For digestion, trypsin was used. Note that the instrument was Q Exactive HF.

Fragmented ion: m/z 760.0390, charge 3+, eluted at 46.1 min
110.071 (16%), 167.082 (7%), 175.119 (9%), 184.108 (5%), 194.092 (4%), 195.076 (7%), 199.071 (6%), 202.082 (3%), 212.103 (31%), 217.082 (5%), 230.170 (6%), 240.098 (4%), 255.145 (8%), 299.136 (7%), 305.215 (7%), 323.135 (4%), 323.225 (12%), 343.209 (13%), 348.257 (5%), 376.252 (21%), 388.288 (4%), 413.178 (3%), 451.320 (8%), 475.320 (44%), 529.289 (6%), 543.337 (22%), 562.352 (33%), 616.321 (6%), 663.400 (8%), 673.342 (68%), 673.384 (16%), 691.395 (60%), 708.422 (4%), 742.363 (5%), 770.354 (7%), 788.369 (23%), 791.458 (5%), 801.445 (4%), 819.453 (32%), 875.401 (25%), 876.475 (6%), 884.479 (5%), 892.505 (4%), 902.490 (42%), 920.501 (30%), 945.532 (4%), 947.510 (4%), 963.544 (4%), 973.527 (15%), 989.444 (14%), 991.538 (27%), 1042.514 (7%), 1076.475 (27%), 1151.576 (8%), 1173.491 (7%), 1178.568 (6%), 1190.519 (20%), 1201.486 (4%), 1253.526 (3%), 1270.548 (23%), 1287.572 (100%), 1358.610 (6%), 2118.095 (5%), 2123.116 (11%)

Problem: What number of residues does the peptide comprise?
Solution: It has 19 residues.

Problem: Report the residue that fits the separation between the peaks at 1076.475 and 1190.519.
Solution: Observed 114.044, residue mass 114.043, matched to asparagine (N).

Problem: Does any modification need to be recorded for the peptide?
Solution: Yes (a TMTpro tag on the N-terminus and deamidation on N13).

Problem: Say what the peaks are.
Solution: y_1 175.119, y_3 343.209, y_4 529.289, y_5 616.321, y_6 673.342, y_7 788.369, y_8 875.401, y_9 989.444, y_10 1076.475, y_11 1190.519, y_12 1287.572, y_13 1358.610, b_1 376.252, b_2 475.320, b_3 562.352, b_4 691.395, b_5 819.453, b_6 920.501, b_7 991.538, y_2-NH3 255.145, y_7-H2O 770.354, y_11-NH3 1173.491, y_12-NH3 1270.548, b_4-H2O 673.384, b_5-H2O 801.445, b_6-H2O 902.490, b_7-H2O 973.527, a_1 348.257, a_4 663.400, a_5 791.458, a_6 892.505, a_7 963.544, internal-PN-CO 184.108, internal-SE-H2O 199.071, internal-NS 202.082, internal-PN 212.103, internal-SE 217.082, internal-PNS 299.136, internal-PNSN 413.178, whole tag 305.215

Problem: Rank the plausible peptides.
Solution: [+304.2071]-AVSEQTAPNSNSN[+0.9840]GSWAPR - 99%